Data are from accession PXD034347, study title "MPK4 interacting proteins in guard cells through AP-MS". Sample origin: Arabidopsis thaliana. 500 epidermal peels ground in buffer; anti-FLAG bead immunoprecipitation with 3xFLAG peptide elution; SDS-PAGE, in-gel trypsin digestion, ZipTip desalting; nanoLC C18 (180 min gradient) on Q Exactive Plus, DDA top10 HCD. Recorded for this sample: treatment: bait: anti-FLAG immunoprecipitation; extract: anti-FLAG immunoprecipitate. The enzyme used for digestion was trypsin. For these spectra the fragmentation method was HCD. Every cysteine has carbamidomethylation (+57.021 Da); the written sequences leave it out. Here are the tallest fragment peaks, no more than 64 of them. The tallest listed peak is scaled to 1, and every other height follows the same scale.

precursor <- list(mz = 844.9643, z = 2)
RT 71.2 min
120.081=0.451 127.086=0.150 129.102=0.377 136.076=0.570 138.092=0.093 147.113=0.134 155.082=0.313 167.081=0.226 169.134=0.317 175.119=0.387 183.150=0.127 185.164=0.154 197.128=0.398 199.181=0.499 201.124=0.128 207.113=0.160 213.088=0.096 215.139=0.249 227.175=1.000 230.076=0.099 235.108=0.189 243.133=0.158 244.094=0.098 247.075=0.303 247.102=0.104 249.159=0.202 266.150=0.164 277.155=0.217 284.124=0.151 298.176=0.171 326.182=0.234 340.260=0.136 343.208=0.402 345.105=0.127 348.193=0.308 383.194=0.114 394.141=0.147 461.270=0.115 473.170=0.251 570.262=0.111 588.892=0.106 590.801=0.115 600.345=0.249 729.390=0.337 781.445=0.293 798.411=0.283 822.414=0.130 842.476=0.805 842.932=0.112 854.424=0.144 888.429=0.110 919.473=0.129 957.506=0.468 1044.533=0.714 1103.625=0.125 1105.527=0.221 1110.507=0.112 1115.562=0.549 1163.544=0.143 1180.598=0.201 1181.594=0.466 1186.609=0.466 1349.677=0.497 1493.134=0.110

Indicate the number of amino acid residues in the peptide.
16 amino acid residues.

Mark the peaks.
136.076,imm. Y
175.119,y1
199.181,a2
207.113,YA-28 internal
215.139,LE-28 internal
227.175,b2
235.108,YA internal
243.133,LE internal
249.159,IY-28 internal
277.155,IY internal
326.182,y3-17
340.260,b3
343.208,y3
348.193,IYA internal
600.345,y6
729.390,y7
842.476,y8
957.506,y9
1044.533,y10
1115.562,y11
1186.609,y12
1349.677,y13

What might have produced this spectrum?
LLIYAASN(deam)LESGIPAR (very high)

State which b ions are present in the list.
b2 and b3.